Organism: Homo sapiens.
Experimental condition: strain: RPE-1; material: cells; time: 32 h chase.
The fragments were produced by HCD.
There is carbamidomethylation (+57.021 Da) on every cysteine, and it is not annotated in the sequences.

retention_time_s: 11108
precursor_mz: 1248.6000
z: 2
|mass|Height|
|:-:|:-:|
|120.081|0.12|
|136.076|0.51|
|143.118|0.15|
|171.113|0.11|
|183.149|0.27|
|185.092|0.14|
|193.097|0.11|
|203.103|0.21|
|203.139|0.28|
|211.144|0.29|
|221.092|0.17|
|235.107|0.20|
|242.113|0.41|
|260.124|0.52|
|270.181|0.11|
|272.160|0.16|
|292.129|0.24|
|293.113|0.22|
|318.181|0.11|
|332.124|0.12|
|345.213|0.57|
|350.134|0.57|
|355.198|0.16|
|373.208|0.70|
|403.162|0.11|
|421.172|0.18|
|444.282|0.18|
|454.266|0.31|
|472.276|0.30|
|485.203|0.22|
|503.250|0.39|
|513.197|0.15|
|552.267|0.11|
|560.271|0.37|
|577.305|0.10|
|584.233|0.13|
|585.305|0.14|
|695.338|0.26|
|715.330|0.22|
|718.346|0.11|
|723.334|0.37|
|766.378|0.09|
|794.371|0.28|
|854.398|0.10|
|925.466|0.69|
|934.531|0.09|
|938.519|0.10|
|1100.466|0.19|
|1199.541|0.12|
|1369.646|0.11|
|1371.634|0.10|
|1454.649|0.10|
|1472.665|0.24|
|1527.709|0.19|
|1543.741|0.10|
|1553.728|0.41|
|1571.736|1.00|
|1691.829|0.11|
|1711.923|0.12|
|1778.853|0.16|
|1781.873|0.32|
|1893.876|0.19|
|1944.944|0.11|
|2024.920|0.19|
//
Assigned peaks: 203.139 -> y2 +AL, 552.267 -> y5 +EGY, 715.330 -> y6 +Y, 925.466 -> y8 +PI, 1691.829 -> y16, 1778.853 -> y17 +S, 1893.876 -> y18 +D, 2024.920 -> y19 +M, 203.103 -> b2 +TT, 260.124 -> b3 +G, 373.208 -> b4 +I, 472.276 -> b5 +V, 718.346 -> b7 +MD, 1472.665 -> b15, 1571.736 -> b16 +V, 1781.873 -> b18 +PI, 1944.944 -> b19 +Y, 185.092 -> b2-H2O, 242.113 -> b3-H2O, 355.198 -> b4-H2O, 454.266 -> b5-H2O, 585.305 -> b6-H2O, 1454.649 -> b15-H2O, 1553.728 -> b16-H2O, 345.213 -> a4, 444.282 -> a5, 1543.741 -> a16, 143.118 -> internal GI-CO, 171.113 -> internal GI, 183.149 -> internal PI-CO, 193.097 -> internal GY-CO, 211.144 -> internal PI, 221.092 -> internal GY, 235.107 -> internal YA, 270.181 -> internal GIV, 272.160 -> internal TGI, 292.129 -> internal GYA, 293.113 -> internal YE, 332.124 -> internal YEG-H2O, 350.134 -> internal YEG, 421.172 -> internal EGYA, 503.250 -> internal PIYE, 513.197 -> internal YEGY, 560.271 -> internal PIYEG, 723.334 -> internal PIYEGY, 136.076 -> Y immonium
Interpretation: TTGIVMDSGDGVTHTVPIYEGYAL
Certainty: 99%
Modified residues: none
Formula: C110H170N26O38S
Monoisotopic mass: 2495.1890 Da
Error: -1.4 ppm
Share of listed intensity explained: 83%
Precursor neutral mass: 2495.185 Da
Residues the ladder does not order: G9-T15, P17-I18, E20-Y22, A23-L24